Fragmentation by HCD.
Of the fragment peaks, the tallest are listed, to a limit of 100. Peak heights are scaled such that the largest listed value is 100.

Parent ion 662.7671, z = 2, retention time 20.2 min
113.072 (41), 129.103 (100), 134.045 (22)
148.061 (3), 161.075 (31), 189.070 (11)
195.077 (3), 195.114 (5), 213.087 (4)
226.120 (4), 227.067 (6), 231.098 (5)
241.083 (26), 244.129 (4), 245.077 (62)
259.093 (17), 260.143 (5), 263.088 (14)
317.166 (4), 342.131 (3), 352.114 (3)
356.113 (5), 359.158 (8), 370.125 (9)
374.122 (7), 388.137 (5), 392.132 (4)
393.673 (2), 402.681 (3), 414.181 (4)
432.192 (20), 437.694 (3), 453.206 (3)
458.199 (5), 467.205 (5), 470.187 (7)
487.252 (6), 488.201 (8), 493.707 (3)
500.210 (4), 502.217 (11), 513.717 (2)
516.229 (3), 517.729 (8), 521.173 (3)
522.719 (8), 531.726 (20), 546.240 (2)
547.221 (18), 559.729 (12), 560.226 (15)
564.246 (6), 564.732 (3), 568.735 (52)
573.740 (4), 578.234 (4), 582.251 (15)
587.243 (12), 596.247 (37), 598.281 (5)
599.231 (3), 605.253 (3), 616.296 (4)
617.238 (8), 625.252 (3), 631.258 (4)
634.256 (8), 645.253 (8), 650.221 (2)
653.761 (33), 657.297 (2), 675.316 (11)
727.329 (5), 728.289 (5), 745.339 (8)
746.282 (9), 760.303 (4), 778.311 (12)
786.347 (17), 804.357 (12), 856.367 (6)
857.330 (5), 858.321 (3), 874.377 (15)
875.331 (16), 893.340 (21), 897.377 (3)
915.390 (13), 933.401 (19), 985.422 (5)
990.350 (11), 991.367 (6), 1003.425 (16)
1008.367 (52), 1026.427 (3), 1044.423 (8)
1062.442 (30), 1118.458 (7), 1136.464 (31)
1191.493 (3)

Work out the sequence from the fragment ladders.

Precursor: m/z 662.7671; charge: 2+; neutral mass: 1323.520 Da.

With water plus a proton (19.018) as the starting point, the y ladder from the C-terminus reads:
y1 134.045: +115.027 = D
y2 263.088: +129.043 = E
y3 392.132: +129.044 = E
y4 521.173: +129.041 = E
y5 650.221: +129.048 = E
y6 778.311: +128.090 = K
y7 893.340: +115.029 = D
y8 1008.367: +115.027 = D
y9 1136.464: +128.097 = K
MH+ minus the last y ion: 188.06 = a gap, perhaps G + M, or S + T

b series (read from the N-terminus; start 1.007, a proton):
b2 189.070: +188.063 = a gap, perhaps G + M, or S + T
b3 317.166: +128.096 = K
b4 432.192: +115.026 = D
b5 547.221: +115.029 = D
b6 675.316: +128.095 = K
b7 804.357: +129.041 = E
b8 933.401: +129.044 = E
b9 1062.442: +129.041 = E
b10 1191.493: +129.051 = E
From the end of the b ladder to the whole peptide (MH+, less water): 115.02 = D

So far the sequence reads {188.063}KDDKEEEED, with masses in place of the unread parts.

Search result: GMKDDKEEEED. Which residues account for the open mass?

The gap of 188.063 is GM, calculated 188.062.
The peptide's calculated mass is 1323.514 Da.

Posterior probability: 99%
Assigned peaks:
134.05 y1
263.09 y2
392.13 y3
521.17 y4
650.22 y5
778.31 y6
893.34 y7
1008.37 y8
1136.46 y9
568.74 y9^2+
634.26 y10^2+
189.07 b2
317.17 b3
432.19 b4
547.22 b5
675.32 b6
804.36 b7
402.68 b7^2+
933.40 b8
467.21 b8^2+
1062.44 b9
531.73 b9^2+
1191.49 b10
596.25 b10^2+
245.08 y2-H2O
374.12 y3-H2O
760.30 y6-H2O
875.33 y7-H2O
990.35 y8-H2O
1118.46 y9-H2O
559.73 y9-H2O^2+
560.23 y9-NH3^2+
625.25 y10-H2O^2+
414.18 b4-H2O
786.35 b7-H2O
393.67 b7-H2O^2+
915.39 b8-H2O
458.20 b8-H2O^2+
522.72 b9-H2O^2+
587.24 b10-H2O^2+
161.08 a2
653.76 precursor-H2O^2+
231.10 internal EE-CO
241.08 internal EE-H2O
244.13 internal KD
259.09 internal EE
260.14 internal MK
359.16 internal KDD
370.13 internal EEE-H2O
388.14 internal EEE
487.25 internal KDDK
488.20 internal DDKE
502.22 internal DKEE
516.23 internal KEEE